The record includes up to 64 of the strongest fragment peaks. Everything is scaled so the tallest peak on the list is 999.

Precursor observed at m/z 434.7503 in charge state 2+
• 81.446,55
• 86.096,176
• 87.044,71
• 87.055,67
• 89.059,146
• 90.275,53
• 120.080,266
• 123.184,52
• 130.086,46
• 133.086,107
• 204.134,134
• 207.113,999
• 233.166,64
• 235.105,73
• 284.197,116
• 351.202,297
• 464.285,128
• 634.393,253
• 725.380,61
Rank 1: SFGLIFGK (99%)
Modifications: none
Calculated mass: 867.4854 Da
Matched intensity: 79%
Backbone bonds with an ion: 4 of 7
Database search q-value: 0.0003
Order not fixed by the main ion series: S1-F2, G3-L4, G7-K8
Peak identities:
86.096  imm. L/I
120.080  imm. F
130.086  y1-NH3
204.134  y2
207.113  a2
235.105  b2
284.197  internal-GLI
351.202  y3
464.285  y4
634.393  y6

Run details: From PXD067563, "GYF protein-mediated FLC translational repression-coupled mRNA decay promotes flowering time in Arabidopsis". Material from Arabidopsis thaliana was analysed. Recorded for this sample: material: seedlings; time: 1 week old; genotype: gyf-1 complemented with pGYF1-GYF1-GFP; treatment: GFP-Trap pull-down; extract: GFP-Trap immunoprecipitate, on-bead digest. Digested with trypsin. Instrument and fragmentation method: Orbitrap Eclipse, HCD.